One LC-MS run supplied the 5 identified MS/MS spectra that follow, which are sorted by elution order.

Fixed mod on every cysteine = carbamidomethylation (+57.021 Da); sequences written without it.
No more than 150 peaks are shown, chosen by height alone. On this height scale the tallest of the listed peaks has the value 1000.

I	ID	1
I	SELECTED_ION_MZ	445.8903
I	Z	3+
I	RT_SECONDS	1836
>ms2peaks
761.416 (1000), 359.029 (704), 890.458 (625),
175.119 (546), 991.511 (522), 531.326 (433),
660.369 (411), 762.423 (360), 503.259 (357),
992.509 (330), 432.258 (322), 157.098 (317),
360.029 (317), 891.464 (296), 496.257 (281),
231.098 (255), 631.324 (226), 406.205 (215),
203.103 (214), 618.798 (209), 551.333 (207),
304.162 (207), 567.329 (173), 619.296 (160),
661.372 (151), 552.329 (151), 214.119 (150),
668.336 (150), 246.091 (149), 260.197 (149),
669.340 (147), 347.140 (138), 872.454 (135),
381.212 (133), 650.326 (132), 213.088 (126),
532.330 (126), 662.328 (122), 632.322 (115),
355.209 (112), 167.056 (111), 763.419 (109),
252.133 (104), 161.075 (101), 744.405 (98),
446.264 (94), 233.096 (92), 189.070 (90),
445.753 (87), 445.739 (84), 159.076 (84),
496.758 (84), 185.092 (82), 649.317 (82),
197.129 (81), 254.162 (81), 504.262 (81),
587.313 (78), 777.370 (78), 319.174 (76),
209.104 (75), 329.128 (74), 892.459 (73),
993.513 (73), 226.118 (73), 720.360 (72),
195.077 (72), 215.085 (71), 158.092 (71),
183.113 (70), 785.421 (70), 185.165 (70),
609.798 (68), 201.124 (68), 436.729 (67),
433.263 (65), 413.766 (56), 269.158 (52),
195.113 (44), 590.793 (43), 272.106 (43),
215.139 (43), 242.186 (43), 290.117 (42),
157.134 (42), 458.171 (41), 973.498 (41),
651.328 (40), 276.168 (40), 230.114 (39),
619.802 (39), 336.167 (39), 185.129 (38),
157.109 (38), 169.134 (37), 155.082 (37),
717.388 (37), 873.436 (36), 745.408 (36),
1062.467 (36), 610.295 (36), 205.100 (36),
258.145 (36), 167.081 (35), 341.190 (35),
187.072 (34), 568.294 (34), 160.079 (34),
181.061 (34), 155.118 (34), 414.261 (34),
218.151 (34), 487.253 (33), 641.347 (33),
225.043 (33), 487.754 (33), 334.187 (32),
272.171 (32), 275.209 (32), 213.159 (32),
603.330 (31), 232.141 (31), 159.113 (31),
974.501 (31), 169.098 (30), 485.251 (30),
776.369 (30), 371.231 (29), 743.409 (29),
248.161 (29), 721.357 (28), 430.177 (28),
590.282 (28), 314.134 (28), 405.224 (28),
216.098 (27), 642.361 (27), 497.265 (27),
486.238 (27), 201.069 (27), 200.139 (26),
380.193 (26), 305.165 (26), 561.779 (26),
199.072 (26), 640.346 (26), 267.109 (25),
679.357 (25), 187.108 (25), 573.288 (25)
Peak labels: 157.098 b(2) | 157.109 y(1)-18 | 158.092 y(1)-17 | 161.075 int(GM-28) | 175.119 y(1) | 189.070 int(GM) | 203.103 int(TE-28) | 205.100 int(MT-28) | 213.088 int(TE-18) | 214.119 b(3) | 215.085 int(MT-18) | 231.098 int(TE) | 233.096 int(MT) | 246.091 int(GGM) | 258.145 int(KE) | 272.106 int(GMT-18) | 290.117 int(GMT) | 304.162 y(2) | 305.165 y(2) 13C | 347.140 int(GGMT) | 381.212 y(6)^2+ | 432.258 y(3) | 433.263 y(3) 13C | 436.729 y(7)-18^2+ | 487.253 y(8)-18^2+ | 487.754 y(8)-18^2+ 13C | 496.257 y(8)^2+ | 496.758 y(8)^2+ 13C | 497.265 y(8)^2+ 13C2 | 531.326 y(4) | 532.330 y(4) 13C | 561.779 y(9)^2+ | 609.798 y(11)-18^2+ | 610.295 y(11)-18^2+ 13C | 618.798 y(11)^2+ | 619.296 y(11)^2+ 13C | 619.802 y(11)^2+ 13C2 | 642.361 y(5)-18 | 660.369 y(5) | 661.372 y(5) 13C | 668.336 p^2+ | 743.409 y(6)-18 | 761.416 y(6) | 762.423 y(6) 13C | 872.454 y(7)-18 | 873.436 y(7)-17 | 890.458 y(7) | 891.464 y(7) 13C | 892.459 y(7) 13C2 | 973.498 y(8)-18 | 974.501 y(8)-18 13C | 991.511 y(8) | 992.509 y(8) 13C | 993.513 y(8) 13C2
Possible peptides:
1) VGGMTETEVKER: very likely, 90%
Calculated mass: 1334.6500 Da
Order not fixed by the main ion series: none

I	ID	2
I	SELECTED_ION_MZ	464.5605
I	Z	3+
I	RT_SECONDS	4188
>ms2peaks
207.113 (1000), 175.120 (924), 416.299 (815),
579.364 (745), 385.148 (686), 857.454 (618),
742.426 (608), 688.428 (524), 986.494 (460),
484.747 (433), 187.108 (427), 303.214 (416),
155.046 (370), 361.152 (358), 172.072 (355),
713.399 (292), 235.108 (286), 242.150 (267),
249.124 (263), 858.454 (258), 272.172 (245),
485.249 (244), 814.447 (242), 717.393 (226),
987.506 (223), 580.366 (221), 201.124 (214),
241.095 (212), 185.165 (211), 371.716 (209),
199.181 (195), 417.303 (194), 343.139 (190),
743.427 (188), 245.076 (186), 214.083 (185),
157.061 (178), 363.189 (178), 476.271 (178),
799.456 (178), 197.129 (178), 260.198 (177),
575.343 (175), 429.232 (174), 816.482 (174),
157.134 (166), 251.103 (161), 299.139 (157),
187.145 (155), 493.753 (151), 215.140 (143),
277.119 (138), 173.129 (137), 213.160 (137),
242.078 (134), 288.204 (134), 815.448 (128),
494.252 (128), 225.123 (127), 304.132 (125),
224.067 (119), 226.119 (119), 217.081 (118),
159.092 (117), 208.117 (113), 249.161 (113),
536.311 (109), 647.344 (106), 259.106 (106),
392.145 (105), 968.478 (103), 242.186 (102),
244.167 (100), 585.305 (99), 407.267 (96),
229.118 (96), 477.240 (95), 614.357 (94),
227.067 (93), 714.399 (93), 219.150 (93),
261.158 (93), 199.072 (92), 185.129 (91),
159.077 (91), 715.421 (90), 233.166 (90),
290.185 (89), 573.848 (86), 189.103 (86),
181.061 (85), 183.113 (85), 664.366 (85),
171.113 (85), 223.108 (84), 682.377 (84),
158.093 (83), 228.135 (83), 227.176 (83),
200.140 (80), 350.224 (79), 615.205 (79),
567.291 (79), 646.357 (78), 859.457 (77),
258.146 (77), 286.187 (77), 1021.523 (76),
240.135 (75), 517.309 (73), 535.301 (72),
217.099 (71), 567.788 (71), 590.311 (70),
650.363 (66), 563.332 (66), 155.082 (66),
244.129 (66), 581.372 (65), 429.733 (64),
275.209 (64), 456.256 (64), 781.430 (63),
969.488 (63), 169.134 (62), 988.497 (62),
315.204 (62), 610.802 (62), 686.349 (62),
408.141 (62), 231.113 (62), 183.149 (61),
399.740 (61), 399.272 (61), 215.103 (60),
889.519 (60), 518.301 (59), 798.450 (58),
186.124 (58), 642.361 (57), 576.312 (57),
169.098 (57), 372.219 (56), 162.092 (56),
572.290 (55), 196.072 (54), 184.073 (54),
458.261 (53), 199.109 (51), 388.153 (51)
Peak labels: 155.046 b(2)-17 | 158.093 y(1)-17 | 172.072 b(2) | 175.120 y(1) | 200.140 y(3)-17^2+ | 241.095 b(3)-18 | 242.078 b(3)-17 | 259.106 b(3) | 286.187 y(2)-17 | 290.185 y(4)^2+ | 303.214 y(2) | 371.716 y(5)^2+ | 372.219 y(5)^2+ 13C | 392.145 int(FED) | 399.272 y(3)-17 | 408.141 int(EDY) | 416.299 y(3) | 417.303 y(3) 13C | 429.232 y(6)^2+ | 429.733 y(6)^2+ 13C | 484.747 y(7)-18^2+ | 485.249 y(7)-18^2+ 13C | 493.753 y(7)^2+ | 494.252 y(7)^2+ 13C | 567.291 y(8)^2+ | 567.788 y(8)^2+ 13C | 579.364 y(4) | 580.366 y(4) 13C | 581.372 y(4) 13C2 | 610.802 y(9)^2+ | 742.426 y(5) | 743.427 y(5) 13C | 857.454 y(6) | 858.454 y(6) 13C | 859.457 y(6) 13C2 | 968.478 y(7)-18 | 969.488 y(7)-18 13C | 986.494 y(7)
Possible peptides:
1) GNSFEDYYLKR: near certain, 99%
Calculated mass: 1390.6517 Da
Order not fixed by the main ion series: G1-N2

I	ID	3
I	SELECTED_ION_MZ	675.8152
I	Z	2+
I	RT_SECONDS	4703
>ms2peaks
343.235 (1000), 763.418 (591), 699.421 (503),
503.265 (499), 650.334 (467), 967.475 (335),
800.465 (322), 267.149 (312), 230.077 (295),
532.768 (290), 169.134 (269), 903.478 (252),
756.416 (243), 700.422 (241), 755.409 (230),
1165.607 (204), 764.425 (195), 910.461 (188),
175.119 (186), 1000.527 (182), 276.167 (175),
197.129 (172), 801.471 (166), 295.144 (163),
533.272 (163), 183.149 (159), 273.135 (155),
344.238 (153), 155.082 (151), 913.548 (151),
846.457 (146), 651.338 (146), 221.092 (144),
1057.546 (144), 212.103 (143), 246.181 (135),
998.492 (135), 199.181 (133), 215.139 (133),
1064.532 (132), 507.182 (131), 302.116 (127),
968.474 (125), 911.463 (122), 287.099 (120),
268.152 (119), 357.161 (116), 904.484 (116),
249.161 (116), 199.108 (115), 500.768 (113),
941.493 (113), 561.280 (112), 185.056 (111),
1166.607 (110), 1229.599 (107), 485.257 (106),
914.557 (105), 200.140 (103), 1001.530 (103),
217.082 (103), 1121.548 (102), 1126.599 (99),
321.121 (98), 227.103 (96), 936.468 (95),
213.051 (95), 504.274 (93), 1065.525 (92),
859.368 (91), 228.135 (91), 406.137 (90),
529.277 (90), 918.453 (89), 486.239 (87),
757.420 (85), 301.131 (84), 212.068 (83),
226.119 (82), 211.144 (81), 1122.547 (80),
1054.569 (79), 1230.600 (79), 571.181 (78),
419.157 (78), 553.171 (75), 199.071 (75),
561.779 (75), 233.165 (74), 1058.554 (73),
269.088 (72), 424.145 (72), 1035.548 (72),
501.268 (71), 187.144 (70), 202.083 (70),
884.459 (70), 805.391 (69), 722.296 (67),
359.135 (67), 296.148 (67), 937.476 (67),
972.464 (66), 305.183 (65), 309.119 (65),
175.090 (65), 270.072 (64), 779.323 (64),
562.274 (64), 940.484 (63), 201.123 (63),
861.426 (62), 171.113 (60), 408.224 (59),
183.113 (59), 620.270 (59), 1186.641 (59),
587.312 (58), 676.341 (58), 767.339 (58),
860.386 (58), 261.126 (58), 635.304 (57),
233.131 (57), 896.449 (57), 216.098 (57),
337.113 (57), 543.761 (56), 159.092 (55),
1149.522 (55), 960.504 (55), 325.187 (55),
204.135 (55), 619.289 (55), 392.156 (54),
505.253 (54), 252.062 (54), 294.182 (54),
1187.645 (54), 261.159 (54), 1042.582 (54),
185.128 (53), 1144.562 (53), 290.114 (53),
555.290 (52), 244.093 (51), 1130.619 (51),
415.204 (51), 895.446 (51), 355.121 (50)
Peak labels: 202.083 a(2) | 212.068 b(2)-18 | 212.103 int(GPG) | 213.051 b(2)-17 | 230.077 b(2) | 246.181 y(2) | 269.088 b(3)-18 | 270.072 b(3)-17 | 287.099 b(3) | 302.116 int(PGM[Oxidation]) | 343.235 y(3) | 344.238 y(3) 13C | 357.161 int(CPV) | 415.204 int(PGM[Oxidation]L) | 424.145 b(5)-17 | 485.257 y(4)-18 | 486.239 y(4)-17 | 500.768 y(9)-64^2+ | 501.268 y(9)-64^2+ 13C | 503.265 y(4) | 529.277 y(10)-64^2+ | 532.768 y(9)^2+ | 533.272 y(9)^2+ 13C | 561.280 y(10)^2+ | 561.779 y(10)^2+ 13C | 562.274 int(PGM[Oxidation]LF) | 571.181 b(6)-17 | 650.334 y(5) | 651.338 y(5) 13C | 763.418 y(6) | 764.425 y(6) 13C | 846.457 y(7)-64 | 903.478 y(8)-64 | 904.484 y(8)-64 13C | 910.461 y(7) | 911.463 y(7) 13C | 967.475 y(8) | 968.474 y(8) 13C | 1000.527 y(9)-64 | 1001.530 y(9)-64 13C | 1057.546 y(10)-64 | 1058.554 y(10)-64 13C | 1064.532 y(9) | 1121.548 y(10) | 1122.547 y(10) 13C
Possible peptides:
1) DNGPGM[Oxidation]LFCPVK: near certain, 99%
Calculated mass: 1349.6108 Da
Order not fixed by the main ion series: D1-N2, V11-K12

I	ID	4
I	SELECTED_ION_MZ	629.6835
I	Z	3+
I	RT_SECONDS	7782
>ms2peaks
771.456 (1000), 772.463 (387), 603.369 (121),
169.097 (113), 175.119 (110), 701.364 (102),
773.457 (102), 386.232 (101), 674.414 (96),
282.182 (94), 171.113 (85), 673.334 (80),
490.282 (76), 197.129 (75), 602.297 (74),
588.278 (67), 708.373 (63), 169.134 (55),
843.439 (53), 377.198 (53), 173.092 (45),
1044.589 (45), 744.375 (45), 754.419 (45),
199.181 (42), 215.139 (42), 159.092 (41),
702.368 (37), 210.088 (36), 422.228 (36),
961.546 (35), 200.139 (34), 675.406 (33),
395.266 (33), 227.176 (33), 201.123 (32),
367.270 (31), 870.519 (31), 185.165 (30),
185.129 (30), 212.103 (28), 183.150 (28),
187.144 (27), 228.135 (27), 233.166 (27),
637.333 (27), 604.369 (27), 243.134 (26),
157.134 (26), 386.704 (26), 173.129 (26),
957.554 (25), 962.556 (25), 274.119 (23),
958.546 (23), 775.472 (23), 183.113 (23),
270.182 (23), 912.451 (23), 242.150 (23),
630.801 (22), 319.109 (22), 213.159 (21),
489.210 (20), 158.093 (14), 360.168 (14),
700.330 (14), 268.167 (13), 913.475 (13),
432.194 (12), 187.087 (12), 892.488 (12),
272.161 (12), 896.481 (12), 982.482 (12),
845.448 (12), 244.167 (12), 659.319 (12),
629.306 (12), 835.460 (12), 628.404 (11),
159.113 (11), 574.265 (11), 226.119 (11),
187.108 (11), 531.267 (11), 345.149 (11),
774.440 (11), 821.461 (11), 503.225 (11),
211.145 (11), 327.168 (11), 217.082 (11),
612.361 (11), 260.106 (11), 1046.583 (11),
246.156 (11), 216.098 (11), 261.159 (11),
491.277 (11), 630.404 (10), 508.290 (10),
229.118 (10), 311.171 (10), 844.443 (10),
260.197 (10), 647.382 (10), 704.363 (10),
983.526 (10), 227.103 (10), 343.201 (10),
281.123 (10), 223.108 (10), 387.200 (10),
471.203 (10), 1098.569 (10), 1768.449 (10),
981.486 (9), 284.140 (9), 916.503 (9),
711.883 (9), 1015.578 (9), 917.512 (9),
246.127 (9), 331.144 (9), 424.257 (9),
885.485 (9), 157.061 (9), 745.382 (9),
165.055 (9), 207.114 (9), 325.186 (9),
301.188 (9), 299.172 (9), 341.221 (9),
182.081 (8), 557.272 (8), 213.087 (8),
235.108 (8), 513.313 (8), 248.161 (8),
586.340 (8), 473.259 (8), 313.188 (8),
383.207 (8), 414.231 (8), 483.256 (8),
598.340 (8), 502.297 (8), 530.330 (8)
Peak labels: 157.134 int(AL-28) | 158.093 y(1)-17 | 159.113 int(SV-28) | 169.097 int(PA) | 169.134 int(VP-28) | 171.113 b(2) | 175.119 y(1) | 185.129 int(AL) | 187.108 int(SV) | 197.129 int(VP) | 199.181 int(LL-28) | 227.176 int(LL) | 246.156 y(2) | 260.106 int(VC) | 268.167 int(VPA) | 270.182 b(3) | 272.161 int(SAL) | 282.182 int(PAL) | 319.109 int(CSA) | 331.144 int(AVC) | 343.201 int(SALA) | 360.168 y(3)-17 | 377.198 y(3) | 386.232 y(7)^2+ | 395.266 int(PALL) | 432.194 int(CSAL) | 473.259 y(4)-17 | 490.282 y(4) | 586.340 y(5)-17 | 588.278 b(6) | 603.369 y(5) | 604.369 y(5) 13C | 701.364 b(7) | 702.368 b(7) 13C | 754.419 y(7)-17 | 771.456 y(7) | 772.463 y(7) 13C | 843.439 b(9) | 844.443 b(9) 13C | 870.519 y(8) | 885.485 y(18)-18^2+ | 912.451 b(10)-18 | 957.554 y(9) | 1044.589 y(10) | 1098.569 b(12)-18
Possible peptides:
1) VAVCSALAASSVPALLMAR: near certain, 99%
Calculated mass: 1886.0118 Da
Order not fixed by the main ion series: V1-A2, C4-A6, P13-A14

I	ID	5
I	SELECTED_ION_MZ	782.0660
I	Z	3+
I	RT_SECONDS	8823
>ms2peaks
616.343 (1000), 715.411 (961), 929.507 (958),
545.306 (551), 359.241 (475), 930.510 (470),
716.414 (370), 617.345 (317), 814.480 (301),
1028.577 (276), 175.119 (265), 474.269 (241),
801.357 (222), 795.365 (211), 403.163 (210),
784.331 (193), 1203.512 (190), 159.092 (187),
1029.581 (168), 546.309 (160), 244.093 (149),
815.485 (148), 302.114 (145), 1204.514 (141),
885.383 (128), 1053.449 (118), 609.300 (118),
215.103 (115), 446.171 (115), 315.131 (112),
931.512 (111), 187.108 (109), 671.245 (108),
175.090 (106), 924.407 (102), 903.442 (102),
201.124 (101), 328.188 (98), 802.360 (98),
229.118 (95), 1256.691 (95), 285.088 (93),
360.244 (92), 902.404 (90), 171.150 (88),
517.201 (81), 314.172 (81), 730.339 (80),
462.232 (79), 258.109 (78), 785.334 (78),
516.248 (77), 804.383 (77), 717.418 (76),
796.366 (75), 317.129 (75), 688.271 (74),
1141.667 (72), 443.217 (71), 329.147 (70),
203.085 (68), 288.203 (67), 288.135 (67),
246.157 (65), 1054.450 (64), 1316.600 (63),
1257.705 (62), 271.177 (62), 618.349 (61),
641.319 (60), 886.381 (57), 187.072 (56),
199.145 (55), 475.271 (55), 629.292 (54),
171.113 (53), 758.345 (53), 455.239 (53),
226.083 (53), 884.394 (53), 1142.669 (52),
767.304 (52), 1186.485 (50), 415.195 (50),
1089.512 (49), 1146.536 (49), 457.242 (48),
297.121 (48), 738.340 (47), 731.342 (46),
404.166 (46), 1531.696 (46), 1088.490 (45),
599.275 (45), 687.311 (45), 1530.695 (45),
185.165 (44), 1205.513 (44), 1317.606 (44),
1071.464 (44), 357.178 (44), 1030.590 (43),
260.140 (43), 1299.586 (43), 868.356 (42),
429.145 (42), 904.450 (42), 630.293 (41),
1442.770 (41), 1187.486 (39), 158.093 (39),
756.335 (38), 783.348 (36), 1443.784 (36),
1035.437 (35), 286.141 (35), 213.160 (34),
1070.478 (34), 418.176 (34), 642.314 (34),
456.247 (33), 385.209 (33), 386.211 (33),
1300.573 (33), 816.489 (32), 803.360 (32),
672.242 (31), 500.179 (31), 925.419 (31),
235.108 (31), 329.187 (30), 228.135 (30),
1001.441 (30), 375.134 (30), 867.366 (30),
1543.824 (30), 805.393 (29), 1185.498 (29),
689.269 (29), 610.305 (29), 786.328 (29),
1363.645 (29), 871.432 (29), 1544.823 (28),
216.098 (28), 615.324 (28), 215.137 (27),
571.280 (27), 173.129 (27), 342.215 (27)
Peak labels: 158.093 y(1)-17 | 159.092 Imm-W | 171.113 int(VA) | 171.150 int(VV-28) | 175.090 a(2) | 175.119 y(1) | 185.165 int(LV-28) | 187.072 int(AD) | 187.108 int(VD-28) | 199.145 int(VV) | 201.124 int(DL-28) | 203.085 b(2) | 213.160 int(LV) | 215.103 int(VD) | 216.098 int(NE-28) | 226.083 int(NE-18) | 228.135 int(NI) | 229.118 int(DL) | 244.093 int(NE) | 258.109 int(EAG) | 260.140 int(TW-28) | 271.177 y(2)-17 | 288.135 int(TW) | 288.203 y(2) | 297.121 int(NEA-18) | 302.114 int(WD) | 314.172 int(VDV) | 315.131 int(NEA) | 317.129 b(3) | 328.188 int(DLV) | 329.147 int(AADA) | 342.215 y(3)-17 | 357.178 int(VAAD) | 359.241 y(3) | 360.244 y(3) 13C | 375.134 int(MNE) | 385.209 int(DVVA) | 403.163 int(TWD) | 404.166 int(TWD) 13C | 418.176 a(4) | 429.145 b(4)-17 | 443.217 int(DLVD) | 446.171 b(4) | 457.242 y(4)-17 | 474.269 y(4) | 475.271 y(4) 13C | 500.179 b(5)-17 | 516.248 int(ITWD) | 545.306 y(5) | 546.309 y(5) 13C | 616.343 y(6) | 617.345 y(6) 13C | 618.349 y(6) 13C2 | 671.245 b(7)-17 | 672.242 b(7)-17 13C | 688.271 b(7) | 689.269 b(7) 13C | 715.411 y(7) | 716.414 y(7) 13C | 717.418 y(7) 13C2 | 784.331 b(8)-17 | 785.334 b(8)-17 13C | 801.357 b(8) | 802.360 b(8) 13C | 803.360 b(8) 13C2 | 814.480 y(8) | 815.485 y(8) 13C | 816.489 y(8) 13C2 | 884.394 b(9)-18 | 885.383 b(9)-17 | 886.381 b(9)-17 13C | 902.404 b(9) | 929.507 y(9) | 930.510 y(9) 13C | 931.512 y(9) 13C2 | 1028.577 y(10) | 1029.581 y(10) 13C | 1030.590 y(10) 13C2 | 1070.478 b(10)-18 | 1071.464 b(10)-17 | 1088.490 b(10) | 1141.667 y(11) | 1142.669 y(11) 13C | 1185.498 b(11)-18 | 1186.485 b(11)-17 | 1187.486 b(11)-17 13C | 1203.512 b(11) | 1204.514 b(11) 13C | 1205.513 b(11) 13C2 | 1256.691 y(12) | 1257.705 y(12) 13C | 1316.600 b(12) | 1317.606 b(12) 13C | 1442.770 y(13) | 1443.784 y(13) 13C | 1530.695 b(14) | 1531.696 b(14) 13C | 1543.824 y(14) | 1544.823 y(14) 13C
Possible peptides:
1) AMNEAGNITWDLVDVVAADAIR: near certain, 99%
Calculated mass: 2343.1529 Da
Order not fixed by the main ion series: A1-M2, A5-N7
Likely interfering peptide: AFVHWYVGEGM[Oxidation]EEGEFSEAR (3+, m/z 782.68): 246.157 y(2) | 455.239 b(4) | 462.232 y(4) | 609.300 y(5) | 641.319 b(5) | 738.340 y(6) | 795.365 y(7) | 804.383 b(6) | 924.407 y(8) | 1053.449 y(9) | 1089.512 b(9) | 1146.536 b(10)

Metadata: Digestion of the proteins employed trypsin. Instrument = Q Exactive.